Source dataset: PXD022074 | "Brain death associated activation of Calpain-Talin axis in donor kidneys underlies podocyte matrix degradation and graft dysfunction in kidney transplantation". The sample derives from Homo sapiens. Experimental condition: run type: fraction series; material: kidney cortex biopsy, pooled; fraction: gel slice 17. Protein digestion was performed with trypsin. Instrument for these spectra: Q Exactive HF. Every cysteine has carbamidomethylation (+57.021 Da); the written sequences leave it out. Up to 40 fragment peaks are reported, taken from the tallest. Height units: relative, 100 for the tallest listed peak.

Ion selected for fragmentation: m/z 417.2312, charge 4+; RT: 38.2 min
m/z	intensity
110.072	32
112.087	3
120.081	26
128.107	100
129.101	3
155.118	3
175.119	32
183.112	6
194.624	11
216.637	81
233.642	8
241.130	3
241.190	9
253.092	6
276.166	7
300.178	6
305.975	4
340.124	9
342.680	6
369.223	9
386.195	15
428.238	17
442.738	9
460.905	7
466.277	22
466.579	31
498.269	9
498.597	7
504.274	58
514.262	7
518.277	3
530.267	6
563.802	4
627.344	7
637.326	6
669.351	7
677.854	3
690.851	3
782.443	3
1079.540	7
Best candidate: [Acetyl]-LIDREIISHDTRR
Conf.: 85%
Other contenders: other (15%)
Molecular formula: C70H120N24O23 | Calculated monoisotopic mass: 1664.8958 Da | Error: -0.1 ppm | Backbone bonds with an ion: 10 of 12 | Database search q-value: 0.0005 | Protein match: NADH-cytochrome b5 reductase 3 (CYB5R3, P00387) | Observed mass: 1664.896 Da
Fragment ions:
- imm H, 110.072
- imm R-NH3, 112.087
- a1, 128.107
- y1, 175.119
- y3^2+, 216.637
- a2, 241.190
- int(HD), 253.092
- int(SHD), 340.124
- y5^2+, 342.680
- y6^2+, 386.195
- y10^3+, 428.238
- y7^2+, 442.738
- y11^3+, 466.579
- y12^3+, 504.274
- int(IDRE), 514.262
- y4-NH3, 530.267
- y9^2+, 563.802
- b5, 669.351
- y11-NH3^2+, 690.851
- b6, 782.443